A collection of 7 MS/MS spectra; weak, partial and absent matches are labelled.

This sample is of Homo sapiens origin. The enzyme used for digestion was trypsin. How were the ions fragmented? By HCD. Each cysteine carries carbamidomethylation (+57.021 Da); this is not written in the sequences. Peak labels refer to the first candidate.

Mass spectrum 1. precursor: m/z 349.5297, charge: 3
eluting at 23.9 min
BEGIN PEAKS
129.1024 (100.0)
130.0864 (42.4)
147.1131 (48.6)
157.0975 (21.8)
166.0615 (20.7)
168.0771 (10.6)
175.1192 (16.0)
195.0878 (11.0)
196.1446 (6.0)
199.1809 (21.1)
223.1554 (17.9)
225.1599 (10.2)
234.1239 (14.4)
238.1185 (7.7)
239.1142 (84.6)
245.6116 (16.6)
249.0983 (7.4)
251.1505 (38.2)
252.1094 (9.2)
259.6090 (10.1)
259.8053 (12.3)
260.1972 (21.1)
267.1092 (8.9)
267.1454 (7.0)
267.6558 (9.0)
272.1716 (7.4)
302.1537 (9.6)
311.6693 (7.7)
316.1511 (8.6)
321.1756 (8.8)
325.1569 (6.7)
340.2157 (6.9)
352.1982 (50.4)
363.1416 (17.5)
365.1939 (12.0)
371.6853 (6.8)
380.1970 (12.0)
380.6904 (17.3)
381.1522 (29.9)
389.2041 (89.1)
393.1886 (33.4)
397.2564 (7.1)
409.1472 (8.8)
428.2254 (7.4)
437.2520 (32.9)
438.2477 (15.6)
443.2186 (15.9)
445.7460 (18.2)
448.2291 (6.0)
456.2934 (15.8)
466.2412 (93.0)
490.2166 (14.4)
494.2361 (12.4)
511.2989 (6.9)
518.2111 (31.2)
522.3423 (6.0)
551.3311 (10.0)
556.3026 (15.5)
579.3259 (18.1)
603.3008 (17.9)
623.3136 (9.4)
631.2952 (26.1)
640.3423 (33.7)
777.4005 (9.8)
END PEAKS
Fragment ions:
mz,ion
147.1131,y1 +K
260.1972,y2 +L
397.2564,y3 +H
511.2989,y4 +N
640.3423,y5 +E
777.4005,y6 +H
389.2041,y6²⁺
259.8053,y6³⁺
445.7460,y7²⁺ +L
157.0975,b1 +(+43.01)-L
130.0864,y1-NH3
623.3136,y5-NH3
311.6693,y5-H2O²⁺
380.1970,y6-H2O²⁺
380.6904,y6-NH3²⁺
129.1024,a1
363.1416,internal HEN-H2O
365.1939,internal NHL
381.1522,internal HEN
494.2361,internal LHEN
518.2111,internal HENH
Sequence: (+43.01)-LLHENHLK
Est. probability: 0.99
Calculated monoisotopic mass: 1045.5669 Da

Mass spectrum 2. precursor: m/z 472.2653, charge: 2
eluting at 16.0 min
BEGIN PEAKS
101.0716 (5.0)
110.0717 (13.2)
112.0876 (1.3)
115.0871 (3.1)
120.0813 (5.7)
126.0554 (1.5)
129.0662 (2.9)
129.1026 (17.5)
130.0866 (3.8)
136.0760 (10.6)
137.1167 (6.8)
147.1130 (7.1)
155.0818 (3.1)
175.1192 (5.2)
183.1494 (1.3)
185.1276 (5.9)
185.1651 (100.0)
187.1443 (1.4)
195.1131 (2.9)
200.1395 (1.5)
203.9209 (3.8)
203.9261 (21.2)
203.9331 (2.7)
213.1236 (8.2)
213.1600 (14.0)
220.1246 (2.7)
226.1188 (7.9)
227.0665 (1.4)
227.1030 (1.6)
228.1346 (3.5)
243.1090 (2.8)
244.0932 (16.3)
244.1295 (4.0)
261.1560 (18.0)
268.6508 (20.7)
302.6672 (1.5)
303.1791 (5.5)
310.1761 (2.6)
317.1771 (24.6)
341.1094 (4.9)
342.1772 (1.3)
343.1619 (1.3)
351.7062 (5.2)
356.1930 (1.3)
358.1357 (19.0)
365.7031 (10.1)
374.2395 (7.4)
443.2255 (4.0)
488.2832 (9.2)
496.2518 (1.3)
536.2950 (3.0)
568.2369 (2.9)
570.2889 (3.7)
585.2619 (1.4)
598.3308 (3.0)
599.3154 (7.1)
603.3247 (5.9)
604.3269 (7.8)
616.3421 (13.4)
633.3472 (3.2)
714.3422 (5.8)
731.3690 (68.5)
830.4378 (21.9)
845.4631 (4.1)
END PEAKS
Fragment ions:
mz,ion
147.1130,y1 +K
261.1560,y2 +N
374.2395,y3 +L
488.2832,y4 +N
616.3421,y5 +Q
731.3690,y6 +D
830.4378,y7 +V
213.1600,b2 +LV
570.2889,b5 +DQN
129.1026,y1-H2O
130.0866,y1-NH3
244.1295,y2-NH3
599.3154,y5-NH3
714.3422,y6-NH3
310.1761,b3-H2O
185.1651,a2
200.1395,internal NL-CO
228.1346,internal NL
243.1090,internal QN
244.0932,internal DQ
342.1772,internal NLN
343.1619,internal VDQ
356.1930,internal QNL
358.1357,internal DQN
101.0716,Q immonium
Sequence: LVDQNLNK
Est. probability: 0.90
Calculated monoisotopic mass: 942.5134 Da

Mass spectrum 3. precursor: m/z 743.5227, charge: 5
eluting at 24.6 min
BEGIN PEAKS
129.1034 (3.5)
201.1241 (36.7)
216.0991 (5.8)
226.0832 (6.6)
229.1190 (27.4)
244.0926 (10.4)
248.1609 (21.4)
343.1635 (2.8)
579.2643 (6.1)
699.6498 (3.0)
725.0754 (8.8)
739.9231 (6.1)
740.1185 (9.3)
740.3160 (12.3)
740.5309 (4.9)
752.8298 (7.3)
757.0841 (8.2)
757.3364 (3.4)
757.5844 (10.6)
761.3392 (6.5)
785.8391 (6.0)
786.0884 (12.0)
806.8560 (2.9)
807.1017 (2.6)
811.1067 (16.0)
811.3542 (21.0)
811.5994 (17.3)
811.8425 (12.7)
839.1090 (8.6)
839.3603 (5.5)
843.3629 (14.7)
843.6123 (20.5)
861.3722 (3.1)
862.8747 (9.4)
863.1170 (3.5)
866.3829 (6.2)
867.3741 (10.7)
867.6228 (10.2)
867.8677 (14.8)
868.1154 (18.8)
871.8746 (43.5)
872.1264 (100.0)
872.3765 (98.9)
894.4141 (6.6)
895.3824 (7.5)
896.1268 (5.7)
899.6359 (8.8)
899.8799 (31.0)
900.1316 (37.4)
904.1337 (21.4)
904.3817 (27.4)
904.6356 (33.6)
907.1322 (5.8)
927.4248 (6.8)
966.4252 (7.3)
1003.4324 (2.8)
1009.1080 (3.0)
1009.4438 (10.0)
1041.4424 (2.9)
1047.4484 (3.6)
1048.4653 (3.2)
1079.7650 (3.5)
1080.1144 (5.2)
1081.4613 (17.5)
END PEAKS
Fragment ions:
mz,ion
248.1609,y2 +TK
579.2643,y5 +SED
894.4141,y8 +SEV
1009.4438,y9 +D
862.8747,y15²⁺
1048.4653,y18²⁺ +NEK
761.3392,y20³⁺ +GE
1009.1080,y27³⁺
1047.4484,y28³⁺ +D
229.1190,b2 +VE
343.1635,b3 +N
129.1034,y1-H2O
201.1241,a2
739.9231,prec-NH3⁵⁺
740.1185,prec-NH3⁵⁺ M+1
740.3160,prec-NH3⁵⁺ M+2
Sequence: VENETDEGDKAQDGENEKNSEKEQDSEVSEDTK isolated at M+1
Est. probability: 0.85
Calculated monoisotopic mass: 3711.5627 Da

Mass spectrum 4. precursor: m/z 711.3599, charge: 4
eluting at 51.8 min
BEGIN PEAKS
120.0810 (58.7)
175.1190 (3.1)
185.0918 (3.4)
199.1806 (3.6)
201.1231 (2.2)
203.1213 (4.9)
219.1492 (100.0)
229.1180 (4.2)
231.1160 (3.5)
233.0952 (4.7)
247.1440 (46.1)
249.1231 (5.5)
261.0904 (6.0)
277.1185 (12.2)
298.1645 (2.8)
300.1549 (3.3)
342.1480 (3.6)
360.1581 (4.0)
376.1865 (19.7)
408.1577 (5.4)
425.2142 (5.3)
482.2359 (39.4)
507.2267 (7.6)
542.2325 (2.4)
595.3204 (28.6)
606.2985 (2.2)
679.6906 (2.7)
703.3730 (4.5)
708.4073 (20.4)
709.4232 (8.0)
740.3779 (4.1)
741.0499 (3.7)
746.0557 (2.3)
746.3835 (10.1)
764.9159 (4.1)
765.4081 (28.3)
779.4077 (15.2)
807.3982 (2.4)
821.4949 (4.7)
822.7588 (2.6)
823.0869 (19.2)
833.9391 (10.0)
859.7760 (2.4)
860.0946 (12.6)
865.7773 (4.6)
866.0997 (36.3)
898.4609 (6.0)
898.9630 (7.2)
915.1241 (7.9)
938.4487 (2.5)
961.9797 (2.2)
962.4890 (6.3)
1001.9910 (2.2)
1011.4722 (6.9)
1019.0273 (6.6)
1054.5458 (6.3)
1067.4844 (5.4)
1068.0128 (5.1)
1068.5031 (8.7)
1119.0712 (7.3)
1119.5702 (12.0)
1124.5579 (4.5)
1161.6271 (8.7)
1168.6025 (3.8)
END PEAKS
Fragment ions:
mz,ion
175.1190,y1 +R
425.2142,y3 +YS
482.2359,y4 +G
595.3204,y5 +I
298.1645,y5²⁺
708.4073,y6 +L
821.4949,y7 +I
1161.6271,y10 +PN(+0.98)Q
765.4081,y13²⁺ +PRD
833.9391,y14²⁺ +H
898.4609,y15²⁺ +E
962.4890,y16²⁺ +Q
1019.0273,y17²⁺ +L
679.6906,y17³⁺
1054.5458,y18²⁺ +A
703.3730,y18³⁺
1119.0712,y19²⁺ +E
746.3835,y19³⁺
1168.6025,y20²⁺ +V
779.4077,y20³⁺
823.0869,y21³⁺ +M
866.0997,y22³⁺ +E
915.1241,y23³⁺ +F
247.1440,b2 +VF
376.1865,b3 +E
507.2267,b4 +M
606.2985,b5 +V
1011.4722,b17²⁺
1068.0128,b18²⁺ +I
1124.5579,b19²⁺ +L
938.4487,b16-H2O²⁺
219.1492,a2
201.1231,internal VE-CO
203.1213,internal MV-CO
229.1180,internal VE
231.1160,internal MV
233.0952,internal EM-CO
249.1231,internal FE-CO
261.0904,internal EM
277.1185,internal FE
300.1549,internal VEA
342.1480,internal EMV-H2O
360.1581,internal EMV
408.1577,internal FEM
120.0810,F immonium
898.9630,y15²⁺ M+1
1119.5702,y19²⁺ M+1
Sequence: VFEMVEALQEHPRDPN(+0.98)QILIGYSR
Est. probability: 0.60
Also possible: VFEMVEALQEHPRDPNQ(+0.98)ILIGYSR (0.40)
The doubt is over which residue is modified.

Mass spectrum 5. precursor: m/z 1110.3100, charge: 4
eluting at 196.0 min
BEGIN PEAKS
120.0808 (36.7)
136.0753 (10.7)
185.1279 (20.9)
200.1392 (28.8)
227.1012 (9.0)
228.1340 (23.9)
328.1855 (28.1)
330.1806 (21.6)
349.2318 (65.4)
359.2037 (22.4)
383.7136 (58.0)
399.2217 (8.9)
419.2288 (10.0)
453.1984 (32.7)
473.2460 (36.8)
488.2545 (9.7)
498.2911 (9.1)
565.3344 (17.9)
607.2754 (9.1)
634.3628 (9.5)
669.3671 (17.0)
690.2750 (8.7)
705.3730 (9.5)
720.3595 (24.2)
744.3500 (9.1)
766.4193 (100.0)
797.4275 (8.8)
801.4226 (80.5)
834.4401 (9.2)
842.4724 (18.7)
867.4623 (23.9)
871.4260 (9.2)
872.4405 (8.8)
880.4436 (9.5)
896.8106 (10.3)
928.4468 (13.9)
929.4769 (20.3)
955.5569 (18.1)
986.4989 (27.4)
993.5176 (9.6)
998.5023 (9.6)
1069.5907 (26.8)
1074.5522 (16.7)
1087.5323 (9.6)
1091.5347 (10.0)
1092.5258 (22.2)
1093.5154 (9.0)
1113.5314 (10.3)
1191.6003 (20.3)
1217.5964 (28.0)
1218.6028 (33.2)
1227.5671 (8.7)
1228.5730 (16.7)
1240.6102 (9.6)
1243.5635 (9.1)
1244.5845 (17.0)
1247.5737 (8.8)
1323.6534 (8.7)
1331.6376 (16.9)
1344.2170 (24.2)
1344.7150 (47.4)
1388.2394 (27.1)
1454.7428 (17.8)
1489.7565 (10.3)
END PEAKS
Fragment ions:
mz,ion
359.2037,y3 +PSR
473.2460,y4 +N
669.3671,y6 +PV
766.4193,y7 +P
383.7136,y7²⁺
867.4623,y8 +T
998.5023,y9 +M
1113.5314,y10 +D
1227.5671,y11 +N
842.4724,b7
955.5569,b8 +L
1069.5907,b9 +N
880.4436,b15²⁺
993.5176,b17²⁺ +IL
1323.6534,y12-NH3
1218.6028,y23-NH3²⁺
871.4260,b15-H2O²⁺
928.4468,b16-NH3²⁺
328.1855,internal LVD
120.0808,F immonium
136.0753,Y immonium
Sequence: THLYTLILNPDN(+0.98)SFEILVDQSVVNSGNLLNDMTPPVNPSR
Est. probability: 0.50
Also possible: THLYTLILNPDNSFEILVDQSVVNSGNLLN(+0.98)DMTPPVNPSR (0.15); THLYTLILNPDNSFEILVDQSVVNSGN(+0.98)LLNDMTPPVNPSR (0.05); THLYTLILNPDNSFEILVDQSVVN(+0.98)SGNLLNDMTPPVNPSR (0.05)
The doubt is over which residue is modified.

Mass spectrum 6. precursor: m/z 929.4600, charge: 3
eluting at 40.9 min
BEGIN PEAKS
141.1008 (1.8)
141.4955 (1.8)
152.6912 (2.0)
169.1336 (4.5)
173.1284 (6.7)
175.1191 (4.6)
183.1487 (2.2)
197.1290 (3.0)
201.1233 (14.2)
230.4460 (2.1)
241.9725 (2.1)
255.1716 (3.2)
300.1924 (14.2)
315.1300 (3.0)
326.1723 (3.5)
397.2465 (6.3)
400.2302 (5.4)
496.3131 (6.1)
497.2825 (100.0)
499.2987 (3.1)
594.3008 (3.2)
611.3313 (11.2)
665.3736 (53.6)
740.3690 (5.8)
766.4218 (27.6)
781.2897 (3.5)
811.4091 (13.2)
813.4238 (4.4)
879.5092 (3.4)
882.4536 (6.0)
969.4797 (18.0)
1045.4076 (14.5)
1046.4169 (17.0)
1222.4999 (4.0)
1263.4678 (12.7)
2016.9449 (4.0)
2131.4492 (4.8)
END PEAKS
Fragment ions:
mz,ion
175.1191,y1 +R
400.2302,y3 +PQ
497.2825,y4 +P
611.3313,y5 +N
740.3690,y6 +E
811.4091,y7 +A
882.4536,y8 +A
969.4797,y9 +S
201.1233,b2 +SL
300.1924,b3 +V
397.2465,b4 +P
496.3131,b5 +V
594.3008,y5-NH3
173.1284,a2
169.1336,internal VP-CO
197.1290,internal VP
315.1300,internal AEN
Sequence: SLVPVPNSSSSSSSSNSLVSAAENPPQR isolated at M+1
Est. probability: 0.90
Calculated monoisotopic mass: 2784.3526 Da

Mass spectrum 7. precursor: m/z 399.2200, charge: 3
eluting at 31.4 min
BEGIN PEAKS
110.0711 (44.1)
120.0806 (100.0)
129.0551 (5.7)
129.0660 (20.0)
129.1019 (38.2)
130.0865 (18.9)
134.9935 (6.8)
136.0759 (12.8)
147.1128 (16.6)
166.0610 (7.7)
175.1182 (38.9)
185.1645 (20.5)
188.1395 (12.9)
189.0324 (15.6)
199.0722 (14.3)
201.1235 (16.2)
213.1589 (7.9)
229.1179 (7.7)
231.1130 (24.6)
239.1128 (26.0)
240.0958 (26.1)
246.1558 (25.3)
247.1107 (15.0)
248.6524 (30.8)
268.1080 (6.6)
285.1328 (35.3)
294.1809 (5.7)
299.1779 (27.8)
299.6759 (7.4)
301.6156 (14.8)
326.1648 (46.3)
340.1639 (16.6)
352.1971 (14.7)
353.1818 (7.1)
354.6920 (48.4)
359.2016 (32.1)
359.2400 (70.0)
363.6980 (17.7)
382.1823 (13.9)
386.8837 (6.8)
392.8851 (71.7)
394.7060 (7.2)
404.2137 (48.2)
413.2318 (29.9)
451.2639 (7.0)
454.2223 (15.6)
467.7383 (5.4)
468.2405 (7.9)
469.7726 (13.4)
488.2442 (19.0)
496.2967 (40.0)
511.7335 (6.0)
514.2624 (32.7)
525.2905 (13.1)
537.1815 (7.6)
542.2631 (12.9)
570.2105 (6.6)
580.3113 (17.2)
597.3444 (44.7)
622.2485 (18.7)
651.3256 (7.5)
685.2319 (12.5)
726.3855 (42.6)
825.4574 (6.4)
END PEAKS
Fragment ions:
mz,ion
175.1182,y1 +R
246.1558,y2 +A
359.2400,y3 +L
496.2967,y4 +H
248.6524,y4²⁺
597.3444,y5 +T
299.1779,y5²⁺
726.3855,y6 +E
363.6980,y6²⁺
825.4574,y7 +V
413.2318,y7²⁺
469.7726,y8²⁺ +L
354.6920,y6-H2O²⁺
525.2905,y9-NH3²⁺
239.1128,b2-H2O
240.0958,b2-NH3
352.1971,b3-H2O
353.1818,b3-NH3
451.2639,b4-H2O
580.3113,b5-H2O
392.8851,prec-H2O³⁺
185.1645,internal LV-CO
201.1235,internal VE-CO
213.1589,internal LV
229.1179,internal VE
110.0711,H immonium
Sequence: QQLVETHLAR isolated at M+1
Est. probability: 0.90
Calculated monoisotopic mass: 1193.6517 Da